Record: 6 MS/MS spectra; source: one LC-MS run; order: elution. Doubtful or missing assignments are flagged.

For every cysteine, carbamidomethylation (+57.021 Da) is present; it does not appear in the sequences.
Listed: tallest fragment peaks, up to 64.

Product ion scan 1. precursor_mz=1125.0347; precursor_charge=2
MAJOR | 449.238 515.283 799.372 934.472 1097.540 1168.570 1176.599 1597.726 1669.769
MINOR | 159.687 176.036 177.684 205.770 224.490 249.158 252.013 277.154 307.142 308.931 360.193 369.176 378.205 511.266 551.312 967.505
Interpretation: YLTAMADDQAAYDELTDTLK isolated at M+1
Certainty: strong
Cleavages seen: 7 of 19
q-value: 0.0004
From protein: Flavin-dependent thymidylate synthase (thyX, E6MEF2)
Residues whose order the peaks leave open: Y1-L2, M5-A6, D7-A10, D13-K20
Assigned peaks: 1597.726 y(14); 1168.570 y(10); 934.472 y(8); 799.372 y(14)(2+); 1097.540 y(9); 449.238 b(4); 249.158 a(2); 277.154 b(2); 360.193 b(3)-H2O; 378.205 b(3)

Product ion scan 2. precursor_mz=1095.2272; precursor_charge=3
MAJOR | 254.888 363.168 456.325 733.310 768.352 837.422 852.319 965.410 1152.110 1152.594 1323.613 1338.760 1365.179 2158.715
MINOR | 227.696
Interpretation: TFNEYLLVPGYSSAECIPDNVDLKTPLVK isolated at M+1
Certainty: weak
Assigned peaks: 1338.760 y(12); 768.352 b(6); 363.168 b(3); 456.325 y(4)

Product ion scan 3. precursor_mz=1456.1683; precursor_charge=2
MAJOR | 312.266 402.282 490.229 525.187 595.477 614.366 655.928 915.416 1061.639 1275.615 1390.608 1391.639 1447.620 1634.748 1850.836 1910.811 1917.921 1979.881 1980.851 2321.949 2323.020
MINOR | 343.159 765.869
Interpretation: FINDVENVESEMLDGMCLAEPDKVR isolated at M+1
Certainty: weak
Alternative assignments: FINDVEN[Deamidated]VESEMLDGMCLAEPDKVR [weak]
Deamidation and a 13C precursor both add about 1 Da.
From protein: phosphoenolpyruvate--glycerone phosphotransferase (dhaK, E6MJW8)
Assigned peaks for the first candidate: 1275.615 y(11); 1979.881 y(17); 614.366 y(5); 1634.748 y(14); 402.282 y(3); 1850.836 y(16); 490.229 b(4); 343.159 int. IND

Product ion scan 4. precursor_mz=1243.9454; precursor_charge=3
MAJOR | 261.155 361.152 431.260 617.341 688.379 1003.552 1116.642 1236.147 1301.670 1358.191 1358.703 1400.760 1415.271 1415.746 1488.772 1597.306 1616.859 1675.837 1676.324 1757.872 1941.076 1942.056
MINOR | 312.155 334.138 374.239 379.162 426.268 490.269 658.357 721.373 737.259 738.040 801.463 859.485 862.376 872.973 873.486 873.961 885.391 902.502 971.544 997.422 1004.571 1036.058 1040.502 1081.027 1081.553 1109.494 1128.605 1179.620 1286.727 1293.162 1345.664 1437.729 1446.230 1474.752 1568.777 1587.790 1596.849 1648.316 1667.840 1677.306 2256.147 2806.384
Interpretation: NTYGTGCFLLMNTGEEPVKSEN[Deamidated]GLLTTIAWGLGGK
Certainty: weak
Alternative assignments: NTYGTGCFLLMN[Deamidated]TGEEPVKSENGLLTTIAWGLGGK [very weak]
The peaks do not settle the modification site.
Assigned peaks for the first candidate: 431.260 y(5); 1358.703 y(26)(2+); 688.379 y(7); 1676.324 y(32)(2+); 617.341 y(6); 1003.552 y(10); 1116.642 y(11); 1597.306 y(30)(2+); 1942.056 y(19); 1488.772 y(28)(2+); 361.152 b(3)-H2O; 1757.872 y(33)(2+); 261.155 y(3); 1568.777 y(29)(2+); 1293.162 y(25)-H2O(2+); 1179.620 y(23)(2+); 902.502 y(9); 1667.840 y(32)-NH3(2+); 1286.727 y(13); 873.486 y(17)(2+); 1036.058 y(20)(2+); 379.162 b(3); 801.463 y(8); 1109.494 b(10)-H2O; 997.422 b(9)-NH3; 374.239 y(4); 971.544 y(19)(2+); 737.259 b(7)-NH3

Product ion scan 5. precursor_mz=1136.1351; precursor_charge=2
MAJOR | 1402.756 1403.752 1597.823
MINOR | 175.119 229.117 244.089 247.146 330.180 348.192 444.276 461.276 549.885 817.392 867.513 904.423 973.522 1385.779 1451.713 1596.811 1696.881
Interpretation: FVTLLVGHPWFEIAALAASAR isolated at M+2
Certainty: strong
Cleavages seen: 6 of 20
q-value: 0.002
From protein: Aspartate-semialdehyde dehydrogenase (asd, E6MK27)
Residues whose order the peaks leave open: F1-V2, L5-V6, G7-H8, P9-A20
Assigned peaks: 1403.752 y(13) M+1; 1402.756 y(13); 1597.823 y(15) M+1; 1596.811 y(15); 348.192 b(3); 867.513 b(8); 175.119 y(1); 330.180 b(3)-H2O; 461.276 b(4); 247.146 b(2)

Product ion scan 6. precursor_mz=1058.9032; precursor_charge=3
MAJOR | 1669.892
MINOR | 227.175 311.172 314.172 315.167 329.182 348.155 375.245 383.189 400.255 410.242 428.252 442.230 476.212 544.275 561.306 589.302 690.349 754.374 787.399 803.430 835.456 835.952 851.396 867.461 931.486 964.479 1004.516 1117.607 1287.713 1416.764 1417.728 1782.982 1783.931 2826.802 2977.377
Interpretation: ITNVLDFGAFAEIIPGVEGLIHISEISYR isolated at M+1
Certainty: strong
Cleavages seen: 12 of 28
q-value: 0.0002
From protein: 4-hydroxy-3-methylbut-2-enyl diphosphate reductase (ispH, E6MGB2)
Residues whose order the peaks leave open: I1-N3, L5-F7, G8-A9, F10-I13, P15-V17, G19-L20, S24-R29
Assigned peaks: 1669.892 y(15); 835.952 y(15)(2+) M+1; 835.456 y(15)(2+); 1004.516 y(8); 428.252 b(4); 329.182 b(3); 400.255 a(4); 311.172 b(3)-H2O; 315.167 int. TNV; 1287.713 y(11); 1416.764 y(12); 1117.607 y(9); 803.430 b(7); 314.172 int. AEI; 931.486 b(9); 754.374 y(6); 1782.982 y(16); 867.461 y(7); 348.155 int. FAE; 410.242 b(4)-H2O; 442.230 int. NVLD; 227.175 int. II

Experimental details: The study covers Anaerostipes caccae and Pseudoramibacter alactolyticus. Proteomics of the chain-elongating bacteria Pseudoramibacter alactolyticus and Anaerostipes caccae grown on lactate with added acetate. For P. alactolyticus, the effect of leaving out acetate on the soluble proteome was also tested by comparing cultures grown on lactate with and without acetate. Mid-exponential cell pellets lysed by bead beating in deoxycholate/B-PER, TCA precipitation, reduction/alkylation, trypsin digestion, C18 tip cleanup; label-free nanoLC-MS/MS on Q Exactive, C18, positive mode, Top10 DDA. Sample details: material: cells; time: mid-exponential phase. Proteins were proteolysed with trypsin. Precursors were fragmented using HCD; instrument: Q Exactive.